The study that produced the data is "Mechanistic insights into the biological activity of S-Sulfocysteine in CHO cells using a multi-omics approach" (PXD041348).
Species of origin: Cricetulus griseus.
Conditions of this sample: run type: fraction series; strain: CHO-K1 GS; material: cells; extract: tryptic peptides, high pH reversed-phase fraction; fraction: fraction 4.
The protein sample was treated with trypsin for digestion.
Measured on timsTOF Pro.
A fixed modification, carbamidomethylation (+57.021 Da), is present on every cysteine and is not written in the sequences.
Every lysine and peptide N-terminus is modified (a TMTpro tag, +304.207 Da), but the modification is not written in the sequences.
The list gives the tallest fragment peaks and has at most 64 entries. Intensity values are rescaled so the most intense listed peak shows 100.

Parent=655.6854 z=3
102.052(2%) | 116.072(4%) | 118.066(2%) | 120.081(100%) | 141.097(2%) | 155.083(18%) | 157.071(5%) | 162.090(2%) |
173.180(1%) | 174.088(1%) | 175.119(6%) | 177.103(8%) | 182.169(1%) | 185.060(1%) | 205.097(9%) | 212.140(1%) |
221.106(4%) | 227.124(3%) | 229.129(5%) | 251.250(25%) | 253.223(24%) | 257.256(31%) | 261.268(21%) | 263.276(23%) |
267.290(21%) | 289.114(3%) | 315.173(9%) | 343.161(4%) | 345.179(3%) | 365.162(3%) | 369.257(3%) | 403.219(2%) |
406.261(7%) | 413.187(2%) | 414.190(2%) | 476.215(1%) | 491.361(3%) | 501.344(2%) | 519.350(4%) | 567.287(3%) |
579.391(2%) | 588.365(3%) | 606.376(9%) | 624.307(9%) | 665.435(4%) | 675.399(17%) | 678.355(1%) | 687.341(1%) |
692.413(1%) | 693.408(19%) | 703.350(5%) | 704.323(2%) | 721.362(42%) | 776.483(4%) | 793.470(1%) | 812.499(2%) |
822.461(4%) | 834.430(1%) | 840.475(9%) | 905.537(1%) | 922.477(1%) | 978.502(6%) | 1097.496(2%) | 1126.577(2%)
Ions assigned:
120.081 → imm. F
155.083 → int(PG)
175.119 → y(1)
177.103 → int(FG-CO)
205.097 → int(FG)
229.129 → y(2)-NH3
315.173 → y(3)-H2O
406.261 → b(1)
476.215 → int(PGFSS)
519.350 → b(2)
567.287 → y(5)
588.365 → b(3)-H2O
606.376 → b(3)
624.307 → y(6)
675.399 → b(4)-H2O
693.408 → b(4)
703.350 → y(7)-H2O
721.362 → y(7)
822.461 → b(5)-H2O
840.475 → b(5)
978.502 → y(10)
Peptide matches:
  TLSSFFGSLPGFSSAR: very strong, 99%
Chemical formula: C84[13C]7H138N20[15N]2O26; Calculated mass: 1964.0328 Da; Protein: Perilipin-4 (Plin4, A0A3L7HKZ8); Organism: Cricetulus griseus; Precursor neutral mass: 1964.034 Da; Order taken from the database: G7-L9, F12-A15